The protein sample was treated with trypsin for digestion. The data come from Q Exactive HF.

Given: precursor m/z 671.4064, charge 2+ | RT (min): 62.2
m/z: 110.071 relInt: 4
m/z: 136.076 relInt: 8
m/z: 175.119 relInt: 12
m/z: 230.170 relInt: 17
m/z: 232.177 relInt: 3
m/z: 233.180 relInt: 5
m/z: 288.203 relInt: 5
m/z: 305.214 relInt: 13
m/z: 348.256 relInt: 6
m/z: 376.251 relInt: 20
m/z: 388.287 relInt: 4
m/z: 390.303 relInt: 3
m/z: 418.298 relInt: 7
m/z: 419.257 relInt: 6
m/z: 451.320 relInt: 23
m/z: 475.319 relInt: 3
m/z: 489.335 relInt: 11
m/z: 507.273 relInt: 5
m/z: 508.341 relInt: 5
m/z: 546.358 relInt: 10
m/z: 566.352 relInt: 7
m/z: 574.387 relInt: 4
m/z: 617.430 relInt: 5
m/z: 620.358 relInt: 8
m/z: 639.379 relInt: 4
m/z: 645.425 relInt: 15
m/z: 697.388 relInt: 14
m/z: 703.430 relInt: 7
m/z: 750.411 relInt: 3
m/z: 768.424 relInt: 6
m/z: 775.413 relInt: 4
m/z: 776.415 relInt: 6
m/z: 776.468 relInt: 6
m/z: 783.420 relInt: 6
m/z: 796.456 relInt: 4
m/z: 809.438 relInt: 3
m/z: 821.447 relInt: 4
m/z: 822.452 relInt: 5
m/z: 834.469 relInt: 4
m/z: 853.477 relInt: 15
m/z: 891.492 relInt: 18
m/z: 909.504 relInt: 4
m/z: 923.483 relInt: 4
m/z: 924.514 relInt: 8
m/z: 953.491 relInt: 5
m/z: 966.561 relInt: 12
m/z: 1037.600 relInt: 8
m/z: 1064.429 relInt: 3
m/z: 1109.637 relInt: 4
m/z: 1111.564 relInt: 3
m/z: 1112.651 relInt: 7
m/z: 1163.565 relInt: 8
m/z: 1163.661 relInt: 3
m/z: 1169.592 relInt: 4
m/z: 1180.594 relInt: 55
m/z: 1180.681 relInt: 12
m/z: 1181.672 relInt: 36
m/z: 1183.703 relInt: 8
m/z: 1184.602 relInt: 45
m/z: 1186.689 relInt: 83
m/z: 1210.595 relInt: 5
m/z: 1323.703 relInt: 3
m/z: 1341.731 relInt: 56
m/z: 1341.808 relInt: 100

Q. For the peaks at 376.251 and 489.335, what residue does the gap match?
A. The difference is 113.084, which corresponds to leucine or isoleucine (L/I), residue mass 113.084.

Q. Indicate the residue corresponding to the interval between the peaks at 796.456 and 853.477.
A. Peak-to-peak difference 57.021; matches glycine (G), residue mass 57.021.

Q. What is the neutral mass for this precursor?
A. Taking the proton mass 1.00728 off the m/z and then multiplying by 2 gives 1340.798 Da.

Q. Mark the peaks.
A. 451.320 = y1 +K[TMTpro] | 566.352 = y2 +D | 697.388 = y3 +M | 796.456 = y4 +V | 853.477 = y5 +G | 966.561 = y6 +L | 376.251 = b1 +[TMTpro]-A | 489.335 = b2 +L | 546.358 = b3 +G | 645.425 = b4 +V | 776.468 = b5 +M | 891.492 = b6 +D | 348.256 = a1 | 617.430 = a4 | 1341.808 = parent | 305.214 = intact tag

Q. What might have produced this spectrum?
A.
* [TMTpro]-ALGVMDK[TMTpro] | secure, 98%

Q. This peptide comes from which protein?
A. Kinase non-catalytic C-lobe domain-containing protein 1 (Kndc1, D4A8Q2), residues 1490 to 1496; it is shared, with other genes numbering 1.